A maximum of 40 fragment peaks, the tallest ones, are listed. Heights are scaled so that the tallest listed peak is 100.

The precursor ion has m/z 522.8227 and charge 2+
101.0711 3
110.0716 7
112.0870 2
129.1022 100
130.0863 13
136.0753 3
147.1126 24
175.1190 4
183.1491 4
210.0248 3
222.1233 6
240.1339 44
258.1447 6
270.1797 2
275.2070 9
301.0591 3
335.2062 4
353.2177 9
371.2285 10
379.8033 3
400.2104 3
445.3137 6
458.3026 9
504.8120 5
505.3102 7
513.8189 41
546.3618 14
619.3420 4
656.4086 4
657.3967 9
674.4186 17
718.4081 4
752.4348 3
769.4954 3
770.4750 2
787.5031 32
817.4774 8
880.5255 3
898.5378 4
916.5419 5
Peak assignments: 147.11 = y1, 275.21 = y2, 445.31 = y4, 546.36 = y5, 674.42 = y6, 787.50 = y7, 458.30 = y8^2+, 258.14 = b2, 371.23 = b3, 898.54 = b8, 129.10 = y1-H2O, 130.09 = y1-NH3, 656.41 = y6-H2O, 657.40 = y6-NH3, 769.50 = y7-H2O, 770.48 = y7-NH3, 240.13 = b2-H2O, 353.22 = b3-H2O, 752.43 = b7-H2O, 880.53 = b8-H2O, 513.82 = precursor-H2O^2+, 101.07 = Imm-Q
Proposed peptide: EKIQTGLKK
Reliability: 0.99
Also possible: none found
Modifications: none; Chemical formula: C46H85N13O14; Theoretical neutral mass: 1043.6339 Da; Mass error: -2.9 ppm; Cleavages seen: 7 of 8; Protein match: Ras GTPase-activating-like protein IQGAP1 (Iqgap1, Q9JKF1); Residues: 1457-1465; Taxon: Mus musculus; Observed mass: 1043.631 Da; Order taken from the database: G6-L7

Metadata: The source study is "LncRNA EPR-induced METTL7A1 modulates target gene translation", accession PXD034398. Source organism: Mus musculus. Enzyme used for proteolysis: trypsin. These spectra were measured on Q Exactive.